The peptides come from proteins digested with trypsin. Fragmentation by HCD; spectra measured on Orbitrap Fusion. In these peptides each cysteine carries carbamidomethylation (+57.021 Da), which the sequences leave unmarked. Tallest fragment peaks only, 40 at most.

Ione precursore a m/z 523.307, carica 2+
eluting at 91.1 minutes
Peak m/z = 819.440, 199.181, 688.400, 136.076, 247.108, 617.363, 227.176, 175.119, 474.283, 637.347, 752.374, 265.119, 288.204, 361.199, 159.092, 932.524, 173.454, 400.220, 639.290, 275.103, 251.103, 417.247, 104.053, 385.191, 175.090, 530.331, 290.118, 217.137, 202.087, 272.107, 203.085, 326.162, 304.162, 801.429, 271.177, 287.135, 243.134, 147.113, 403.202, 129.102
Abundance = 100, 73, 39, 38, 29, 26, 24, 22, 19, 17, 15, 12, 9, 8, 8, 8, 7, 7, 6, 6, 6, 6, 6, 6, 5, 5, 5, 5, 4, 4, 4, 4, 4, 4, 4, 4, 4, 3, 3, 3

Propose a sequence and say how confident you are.
* LIMASILER [99%]

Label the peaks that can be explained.
y7 819.440; a2 199.181; y6 688.400; y5 617.363; b2 227.176; y1 175.119; y8 932.524; y3-NH3 400.220; y3 417.247; Imm-M 104.053; internal-MA-CO 175.090; y4 530.331; internal-MAS 290.118; internal-MAS-H2O 272.107; internal-MA 203.085; y2 304.162; y7-H2O 801.429; y2-NH3 287.135; internal-LE 243.134; internal-IMAS 403.202

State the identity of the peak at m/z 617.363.
For m/z 617.363, the assignment is y5: the last 5 residues (SILER), charge 1+.

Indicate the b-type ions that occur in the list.
b2.